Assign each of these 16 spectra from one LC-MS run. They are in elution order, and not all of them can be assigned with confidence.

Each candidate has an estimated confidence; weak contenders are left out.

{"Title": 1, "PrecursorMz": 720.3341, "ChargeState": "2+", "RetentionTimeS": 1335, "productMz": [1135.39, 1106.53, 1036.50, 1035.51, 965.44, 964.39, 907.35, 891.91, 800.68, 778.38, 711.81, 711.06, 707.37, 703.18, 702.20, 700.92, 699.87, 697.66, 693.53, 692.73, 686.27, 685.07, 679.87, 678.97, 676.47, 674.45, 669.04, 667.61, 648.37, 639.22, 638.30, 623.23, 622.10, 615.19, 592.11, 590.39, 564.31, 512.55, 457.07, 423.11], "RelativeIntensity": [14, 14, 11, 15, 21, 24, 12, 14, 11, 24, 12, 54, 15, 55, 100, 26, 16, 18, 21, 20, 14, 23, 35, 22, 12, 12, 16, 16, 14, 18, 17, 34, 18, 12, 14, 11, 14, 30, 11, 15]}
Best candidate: TC(cam)AAAGESSSQITR selected as M+1
Estimated probability: 0.90
Competing matches: nothing close
Residues whose order the peaks leave open: T1-A3, S8-R14
Labelled peaks: 457.07 -> b(5)-H2O, 711.06 -> precursor-H2O^2+, 778.38 -> y(7), 907.35 -> y(8), 964.39 -> y(9), 1035.51 -> y(10), 1036.50 -> y(10) M+1, 1106.53 -> y(11)

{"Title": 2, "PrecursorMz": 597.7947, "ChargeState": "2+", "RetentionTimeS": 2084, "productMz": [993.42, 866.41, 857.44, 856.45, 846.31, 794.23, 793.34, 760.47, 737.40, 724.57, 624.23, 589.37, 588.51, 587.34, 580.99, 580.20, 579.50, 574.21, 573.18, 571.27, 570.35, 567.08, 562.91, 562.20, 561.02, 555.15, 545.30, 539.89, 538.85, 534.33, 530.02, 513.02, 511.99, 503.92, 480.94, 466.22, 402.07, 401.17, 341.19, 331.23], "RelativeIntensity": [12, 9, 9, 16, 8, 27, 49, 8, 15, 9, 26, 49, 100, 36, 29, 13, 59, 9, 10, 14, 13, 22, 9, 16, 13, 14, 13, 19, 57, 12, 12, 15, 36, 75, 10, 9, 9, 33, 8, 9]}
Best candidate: HTVPVDGSPADV selected as M+1
Estimated probability: 0.99
Competing matches: nothing close
Residues whose order the peaks leave open: H1-V3, P4-V5, G7-S8, P9-D11
Labelled peaks: 401.17 -> y(4), 402.07 -> y(4) M+1, 534.33 -> b(5), 538.85 -> b(11)^2+, 545.30 -> y(6), 588.51 -> precursor-H2O^2+, 793.34 -> b(8), 794.23 -> b(8) M+1, 856.45 -> y(9), 857.44 -> y(9) M+1

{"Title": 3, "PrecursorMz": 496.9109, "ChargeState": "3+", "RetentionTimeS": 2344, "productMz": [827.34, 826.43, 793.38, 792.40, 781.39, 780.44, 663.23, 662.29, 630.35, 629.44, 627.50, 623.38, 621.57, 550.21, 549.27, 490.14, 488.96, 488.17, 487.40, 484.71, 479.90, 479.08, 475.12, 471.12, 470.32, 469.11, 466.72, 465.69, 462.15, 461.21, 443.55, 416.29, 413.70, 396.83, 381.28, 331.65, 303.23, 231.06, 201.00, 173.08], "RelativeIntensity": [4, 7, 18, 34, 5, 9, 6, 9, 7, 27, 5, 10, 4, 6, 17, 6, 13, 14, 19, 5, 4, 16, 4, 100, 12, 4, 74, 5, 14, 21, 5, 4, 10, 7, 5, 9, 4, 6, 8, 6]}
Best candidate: DDDGKPVVLDC(cam)VR selected as M+1
Estimated probability: 0.80
Competing matches: none of these (prob. 0.20)
Labelled peaks: 231.06 -> b(2), 331.65 -> y(5)^2+, 381.28 -> y(6)^2+, 413.70 -> b(8)^2+, 416.29 -> y(3)-H2O, 461.21 -> b(9)-H2O^2+, 470.32 -> b(9)^2+ or y(8)-H2O^2+, 479.08 -> y(8)^2+, 549.27 -> y(4), 550.21 -> y(4) M+1, 629.44 -> y(11)^2+, 662.29 -> y(5), 826.43 -> b(8), 827.34 -> b(8) M+1

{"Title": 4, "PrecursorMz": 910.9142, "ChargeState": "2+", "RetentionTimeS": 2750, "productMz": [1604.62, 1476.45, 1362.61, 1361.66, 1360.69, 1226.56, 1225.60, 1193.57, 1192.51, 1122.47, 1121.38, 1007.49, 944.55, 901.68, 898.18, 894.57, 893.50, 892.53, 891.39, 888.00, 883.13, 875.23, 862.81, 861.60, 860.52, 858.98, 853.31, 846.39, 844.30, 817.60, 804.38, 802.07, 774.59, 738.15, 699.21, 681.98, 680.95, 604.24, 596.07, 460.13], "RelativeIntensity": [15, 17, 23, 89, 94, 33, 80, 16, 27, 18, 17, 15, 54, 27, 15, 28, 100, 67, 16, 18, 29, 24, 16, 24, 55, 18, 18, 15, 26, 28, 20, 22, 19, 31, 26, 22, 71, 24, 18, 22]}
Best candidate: DASADPAADTTSLADAEAK selected as M+1
Estimated probability: 0.90
Competing matches: nothing close
Residues whose order the peaks leave open: D1-A2, S3-A4, P6-A7, D9-T11, S12-L13, A14-K19
Labelled peaks: 460.13 -> b(5), 604.24 -> y(6), 680.95 -> y(14)^2+, 699.21 -> b(8), 738.15 -> y(15)^2+, 804.38 -> y(8), 817.60 -> y(17)^2+, 901.68 -> precursor-H2O^2+, 1121.38 -> y(11), 1192.51 -> y(12), 1193.57 -> y(12) M+1, 1360.69 -> y(14), 1361.66 -> y(14) M+1

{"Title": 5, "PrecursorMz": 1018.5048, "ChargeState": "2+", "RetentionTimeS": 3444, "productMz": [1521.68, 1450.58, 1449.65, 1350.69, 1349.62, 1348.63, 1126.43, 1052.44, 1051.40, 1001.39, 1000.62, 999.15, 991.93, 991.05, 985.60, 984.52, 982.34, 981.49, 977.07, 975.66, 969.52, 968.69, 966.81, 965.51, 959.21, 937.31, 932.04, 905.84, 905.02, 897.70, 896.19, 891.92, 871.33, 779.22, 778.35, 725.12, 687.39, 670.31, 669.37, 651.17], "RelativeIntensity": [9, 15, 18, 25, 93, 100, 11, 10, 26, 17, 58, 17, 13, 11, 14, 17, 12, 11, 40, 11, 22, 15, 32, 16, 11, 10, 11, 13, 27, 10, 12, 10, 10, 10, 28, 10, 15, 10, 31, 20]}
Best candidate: LIGSGSATPSLC(cam)ISNDDLSK selected as M+1
Estimated probability: 0.90
Competing matches: nothing close
Residues whose order the peaks leave open: G3-A7, P9-S10, C12-I13, S14-K20
Labelled peaks: 669.37 -> b(8)-H2O, 670.31 -> b(8)-H2O M+1, 687.39 -> b(8), 778.35 -> y(7), 779.22 -> y(7) M+1, 871.33 -> b(10), 905.02 -> y(18)^2+, 984.52 -> b(11), 1051.40 -> y(9), 1052.44 -> y(9) M+1, 1348.63 -> y(12), 1349.62 -> y(12) M+1, 1449.65 -> y(13), 1450.58 -> y(13) M+1

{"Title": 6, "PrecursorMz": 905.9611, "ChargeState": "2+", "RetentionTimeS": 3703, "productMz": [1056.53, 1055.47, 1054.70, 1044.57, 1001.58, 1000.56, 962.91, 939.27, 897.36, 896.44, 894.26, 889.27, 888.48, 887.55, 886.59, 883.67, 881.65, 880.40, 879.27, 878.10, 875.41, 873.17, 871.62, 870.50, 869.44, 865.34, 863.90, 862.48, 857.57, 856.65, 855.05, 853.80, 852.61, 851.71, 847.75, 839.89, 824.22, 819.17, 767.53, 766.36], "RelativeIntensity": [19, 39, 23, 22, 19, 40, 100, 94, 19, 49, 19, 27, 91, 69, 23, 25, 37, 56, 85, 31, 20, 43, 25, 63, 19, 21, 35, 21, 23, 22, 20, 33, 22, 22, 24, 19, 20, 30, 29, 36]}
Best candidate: none found

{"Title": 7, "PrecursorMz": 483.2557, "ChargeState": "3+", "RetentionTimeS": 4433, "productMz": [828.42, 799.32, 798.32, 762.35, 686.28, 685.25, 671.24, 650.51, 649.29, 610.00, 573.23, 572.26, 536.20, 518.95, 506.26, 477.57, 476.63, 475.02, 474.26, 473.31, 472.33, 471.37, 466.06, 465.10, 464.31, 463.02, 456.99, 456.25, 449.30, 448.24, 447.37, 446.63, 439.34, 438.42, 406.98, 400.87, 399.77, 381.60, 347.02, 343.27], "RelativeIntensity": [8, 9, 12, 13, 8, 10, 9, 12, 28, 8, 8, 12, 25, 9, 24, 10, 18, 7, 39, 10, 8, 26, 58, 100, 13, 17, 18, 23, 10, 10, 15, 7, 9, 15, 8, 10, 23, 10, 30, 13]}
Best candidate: NSDAAILLLEEMK selected as M+1
Estimated probability: 0.90
Competing matches: nothing close
Residues whose order the peaks leave open: N1-I6, E10-K13
Labelled peaks: 343.27 -> b(7)^2+, 381.60 -> y(6)^2+, 399.77 -> b(8)^2+, 438.42 -> y(7)^2+, 447.37 -> b(9)-H2O^2+, 456.25 -> b(9)^2+, 536.20 -> y(4), 572.26 -> b(6), 649.29 -> y(5), 685.25 -> b(7), 762.35 -> y(6), 798.32 -> b(8)

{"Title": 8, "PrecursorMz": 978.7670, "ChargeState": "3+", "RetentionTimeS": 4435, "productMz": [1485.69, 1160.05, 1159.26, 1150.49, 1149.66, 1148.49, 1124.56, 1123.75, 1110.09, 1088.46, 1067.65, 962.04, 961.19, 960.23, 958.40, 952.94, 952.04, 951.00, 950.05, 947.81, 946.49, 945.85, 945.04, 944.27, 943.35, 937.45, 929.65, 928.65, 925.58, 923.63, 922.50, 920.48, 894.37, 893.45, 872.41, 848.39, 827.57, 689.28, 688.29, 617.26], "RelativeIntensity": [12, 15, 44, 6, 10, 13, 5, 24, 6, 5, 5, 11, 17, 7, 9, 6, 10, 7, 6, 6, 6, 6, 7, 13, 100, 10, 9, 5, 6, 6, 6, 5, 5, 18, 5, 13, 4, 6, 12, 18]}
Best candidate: DTHFEEYIIGPDDELADDGLAPDEEK selected as M+1
Estimated probability: 0.90
Competing matches: nothing close
Residues whose order the peaks leave open: D1-Y7, G10-A16, D17-L20, P22-K26
Labelled peaks: 617.26 -> y(5), 688.29 -> y(6), 689.28 -> y(6) M+1, 893.45 -> y(17)^2+, 922.50 -> b(7), 923.63 -> b(16)^2+, 950.05 -> y(18)^2+, 1088.46 -> y(10), 1123.75 -> b(20)^2+, 1148.49 -> b(9), 1149.66 -> b(9) M+1, 1159.26 -> b(21)^2+ or y(11)

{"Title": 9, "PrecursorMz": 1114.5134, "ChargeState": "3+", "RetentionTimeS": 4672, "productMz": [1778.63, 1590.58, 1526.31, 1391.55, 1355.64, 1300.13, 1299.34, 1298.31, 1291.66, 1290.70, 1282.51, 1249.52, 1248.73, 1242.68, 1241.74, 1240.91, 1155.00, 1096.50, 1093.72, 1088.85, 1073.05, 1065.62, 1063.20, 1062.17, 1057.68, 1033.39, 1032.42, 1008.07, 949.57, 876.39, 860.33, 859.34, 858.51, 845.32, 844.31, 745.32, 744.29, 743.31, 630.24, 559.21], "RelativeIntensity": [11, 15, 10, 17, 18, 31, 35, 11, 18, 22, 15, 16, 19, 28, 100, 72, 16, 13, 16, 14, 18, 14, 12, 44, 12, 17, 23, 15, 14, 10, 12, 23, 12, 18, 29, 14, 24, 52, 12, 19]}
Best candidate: LGSPLSWEHVTNQIGMFC(cam)YSGMTPEQVDR selected as M+2
Estimated probability: 0.90
Competing matches: nothing close
Residues whose order the peaks leave open: L1-M16, Y19-S20, G21-M22, P24-R29
Labelled peaks: 743.31 -> y(6), 744.29 -> y(6) M+1, 844.31 -> y(7), 845.32 -> y(7) M+1, 876.39 -> b(16)^2+, 949.57 -> b(17)^2+, 1032.42 -> y(9), 1033.39 -> y(9) M+1, 1155.00 -> b(20)^2+, 1248.73 -> b(22)^2+, 1282.51 -> y(11), 1299.34 -> b(23)^2+

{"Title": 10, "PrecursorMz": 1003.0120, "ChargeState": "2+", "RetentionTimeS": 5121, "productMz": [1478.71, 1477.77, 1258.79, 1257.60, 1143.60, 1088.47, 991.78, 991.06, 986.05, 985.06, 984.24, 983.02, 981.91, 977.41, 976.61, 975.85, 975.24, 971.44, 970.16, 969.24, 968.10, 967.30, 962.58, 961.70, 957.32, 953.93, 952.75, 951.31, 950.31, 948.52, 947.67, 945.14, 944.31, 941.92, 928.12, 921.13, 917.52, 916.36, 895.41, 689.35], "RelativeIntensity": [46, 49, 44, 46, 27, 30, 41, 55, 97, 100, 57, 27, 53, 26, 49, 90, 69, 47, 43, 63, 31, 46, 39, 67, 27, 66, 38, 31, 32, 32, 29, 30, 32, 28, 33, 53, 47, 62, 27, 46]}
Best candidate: ANDILGYDLLNLC(cam)IDGPK selected as M+1
Estimated probability: 0.75
Competing matches: none of these (prob. 0.25)
Labelled peaks: 689.35 -> y(6), 916.36 -> y(8), 957.32 -> b(9)-H2O, 967.30 -> y(17)^2+, 1088.47 -> b(10), 1257.60 -> y(11), 1258.79 -> y(11) M+1, 1477.77 -> y(13), 1478.71 -> y(13) M+1

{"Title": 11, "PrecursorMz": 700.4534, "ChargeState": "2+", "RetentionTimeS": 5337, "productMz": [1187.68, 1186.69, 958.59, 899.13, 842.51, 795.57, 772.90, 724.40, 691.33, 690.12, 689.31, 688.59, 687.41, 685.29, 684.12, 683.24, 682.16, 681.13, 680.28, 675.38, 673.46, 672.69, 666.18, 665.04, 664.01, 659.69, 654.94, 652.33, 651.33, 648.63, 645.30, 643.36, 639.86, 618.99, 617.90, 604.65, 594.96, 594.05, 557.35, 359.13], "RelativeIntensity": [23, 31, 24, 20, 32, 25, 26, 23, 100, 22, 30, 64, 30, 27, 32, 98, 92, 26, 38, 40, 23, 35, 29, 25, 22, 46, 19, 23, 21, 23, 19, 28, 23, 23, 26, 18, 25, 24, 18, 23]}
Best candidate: LVLDYIPLILVK selected as M+1
Estimated probability: 0.99
Competing matches: nothing close
Residues whose order the peaks leave open: L3-D4, P7-I9, L10-K12
Labelled peaks: 359.13 -> y(3), 594.05 -> y(10)^2+, 643.36 -> y(11)^2+, 682.16 -> y(6), 691.33 -> precursor-H2O^2+, 795.57 -> y(7), 958.59 -> y(8), 1186.69 -> y(10), 1187.68 -> y(10) M+1

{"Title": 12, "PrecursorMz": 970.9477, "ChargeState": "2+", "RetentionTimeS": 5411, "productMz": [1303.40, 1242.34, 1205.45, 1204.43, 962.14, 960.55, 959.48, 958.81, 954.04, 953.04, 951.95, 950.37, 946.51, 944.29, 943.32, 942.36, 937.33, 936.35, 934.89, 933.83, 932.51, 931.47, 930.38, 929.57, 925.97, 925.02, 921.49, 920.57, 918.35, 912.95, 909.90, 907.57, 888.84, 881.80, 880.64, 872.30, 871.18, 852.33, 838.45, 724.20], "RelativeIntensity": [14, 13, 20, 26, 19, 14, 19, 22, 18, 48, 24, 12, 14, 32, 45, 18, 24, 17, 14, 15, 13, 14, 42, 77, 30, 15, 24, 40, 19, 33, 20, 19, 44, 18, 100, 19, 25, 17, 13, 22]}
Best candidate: FLVNYVDFAFDDFGDR selected as M+1
Estimated probability: 0.70
Competing matches: none of these (prob. 0.30)
Labelled peaks: 724.20 -> y(6), 871.18 -> y(7), 942.36 -> y(8), 1204.43 -> y(10), 1205.45 -> y(10) M+1, 1303.40 -> y(11)

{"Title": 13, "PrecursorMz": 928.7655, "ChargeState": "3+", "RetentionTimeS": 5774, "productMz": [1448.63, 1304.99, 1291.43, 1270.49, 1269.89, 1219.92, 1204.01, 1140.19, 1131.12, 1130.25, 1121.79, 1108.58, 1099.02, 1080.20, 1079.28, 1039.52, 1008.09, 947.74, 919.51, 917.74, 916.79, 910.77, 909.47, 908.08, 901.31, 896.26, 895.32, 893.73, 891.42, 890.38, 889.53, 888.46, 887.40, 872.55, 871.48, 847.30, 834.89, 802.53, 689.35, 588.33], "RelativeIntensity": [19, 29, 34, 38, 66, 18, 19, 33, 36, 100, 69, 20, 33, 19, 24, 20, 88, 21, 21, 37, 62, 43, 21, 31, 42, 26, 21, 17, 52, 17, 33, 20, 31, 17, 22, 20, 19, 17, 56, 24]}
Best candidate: EYVEDQDAEDPDDFIISLTTQIAR selected as M+1
Estimated probability: 0.90
Competing matches: nothing close
Residues whose order the peaks leave open: E1-E9, D10-P11, D12-F14, T20-I22
Labelled peaks: 588.33 -> y(5), 689.35 -> y(6), 802.53 -> y(7), 834.89 -> b(14)^2+, 871.48 -> y(8)-H2O, 889.53 -> y(8), 890.38 -> y(8) M+1, 891.42 -> b(15)^2+, 947.74 -> b(16)^2+, 1079.28 -> b(9), 1080.20 -> b(9) M+1, 1140.19 -> b(20)-H2O^2+, 1204.01 -> b(21)-H2O^2+, 1269.89 -> b(22)^2+, 1291.43 -> b(11), 1304.99 -> b(23)^2+

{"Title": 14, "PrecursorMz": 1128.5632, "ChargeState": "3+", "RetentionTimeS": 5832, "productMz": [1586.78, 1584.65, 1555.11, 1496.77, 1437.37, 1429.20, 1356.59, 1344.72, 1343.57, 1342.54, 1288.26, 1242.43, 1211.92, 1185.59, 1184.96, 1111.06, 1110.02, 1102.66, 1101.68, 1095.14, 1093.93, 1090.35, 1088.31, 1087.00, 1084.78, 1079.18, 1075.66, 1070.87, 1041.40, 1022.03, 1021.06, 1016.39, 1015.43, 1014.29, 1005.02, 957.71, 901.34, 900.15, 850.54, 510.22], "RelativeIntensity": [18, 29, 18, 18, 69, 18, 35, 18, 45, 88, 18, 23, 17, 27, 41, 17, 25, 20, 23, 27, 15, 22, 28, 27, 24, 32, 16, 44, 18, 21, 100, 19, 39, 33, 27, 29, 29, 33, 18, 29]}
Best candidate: LYIVDQHDNLMPFLVDINNLDGSFVYATR selected as M+1
Estimated probability: 0.90
Competing matches: nothing close
Residues whose order the peaks leave open: L1-L10, P12-F13, N19-L20, D21-V25, Y26-R29
Labelled peaks: 510.22 -> y(4), 850.54 -> b(14)^2+, 900.15 -> b(15)^2+, 957.71 -> b(16)^2+, 1005.02 -> b(17)-H2O^2+, 1014.29 -> b(17)^2+, 1015.43 -> y(9), 1016.39 -> y(9) M+1, 1021.06 -> y(18)^2+, 1070.87 -> b(18)^2+, 1087.00 -> y(19)^2+, 1184.96 -> b(20)^2+, 1242.43 -> y(11), 1342.54 -> b(11), 1343.57 -> b(11) M+1, 1356.59 -> y(12), 1437.37 -> b(25)^2+, 1584.65 -> y(14), 1586.78 -> b(13)

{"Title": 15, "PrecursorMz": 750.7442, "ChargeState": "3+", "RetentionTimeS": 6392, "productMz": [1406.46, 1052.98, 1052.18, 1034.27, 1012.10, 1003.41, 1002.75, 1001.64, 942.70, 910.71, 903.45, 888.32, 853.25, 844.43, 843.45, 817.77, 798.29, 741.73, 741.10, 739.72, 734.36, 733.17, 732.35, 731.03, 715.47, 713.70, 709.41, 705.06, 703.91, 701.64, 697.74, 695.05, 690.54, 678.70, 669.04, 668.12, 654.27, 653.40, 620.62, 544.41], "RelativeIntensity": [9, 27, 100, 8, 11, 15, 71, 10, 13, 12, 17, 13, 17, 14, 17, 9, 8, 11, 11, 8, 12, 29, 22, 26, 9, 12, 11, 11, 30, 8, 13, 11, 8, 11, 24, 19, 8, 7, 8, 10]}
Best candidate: LITTDGNFFANLVVEAVQAVK selected as M+1
Estimated probability: 0.90
Competing matches: nothing close
Residues whose order the peaks leave open: T3-N7, F8-L12, V14-V17, Q18-A19
Labelled peaks: 544.41 -> y(5) or b(5), 654.27 -> b(12)^2+, 703.91 -> b(13)^2+, 715.47 -> b(7), 843.45 -> y(8), 853.25 -> b(16)^2+ or y(16)^2+, 903.45 -> b(17)^2+, 942.70 -> y(9), 1002.75 -> b(19)^2+, 1012.10 -> y(19)^2+, 1052.18 -> b(20)^2+

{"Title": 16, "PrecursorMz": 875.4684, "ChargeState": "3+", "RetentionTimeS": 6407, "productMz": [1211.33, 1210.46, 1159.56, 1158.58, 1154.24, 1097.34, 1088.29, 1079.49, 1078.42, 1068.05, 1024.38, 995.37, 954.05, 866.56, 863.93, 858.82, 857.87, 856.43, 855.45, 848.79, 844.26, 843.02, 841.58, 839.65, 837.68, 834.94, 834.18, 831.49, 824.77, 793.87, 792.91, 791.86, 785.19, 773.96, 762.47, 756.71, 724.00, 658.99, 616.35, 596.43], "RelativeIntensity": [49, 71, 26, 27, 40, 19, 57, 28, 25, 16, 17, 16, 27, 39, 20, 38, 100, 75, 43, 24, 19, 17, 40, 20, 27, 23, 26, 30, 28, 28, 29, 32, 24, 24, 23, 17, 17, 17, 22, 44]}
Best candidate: LQTVDSLSAYLSSVQEDVASVIIGK selected as M+2
Estimated probability: 0.50
Competing matches: none of these (prob. 0.50)
Labelled peaks: 616.35 -> y(6), 724.00 -> b(14)-H2O^2+, 844.26 -> b(8), 1078.42 -> b(10), 1088.29 -> b(21)-H2O^2+, 1097.34 -> b(21)^2+, 1158.58 -> y(11), 1210.46 -> b(23)^2+

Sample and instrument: Enzymatic digestion was performed using trypsin. Ions fragmented via CID. Expect fragment mass errors of up to 0.5 m/z.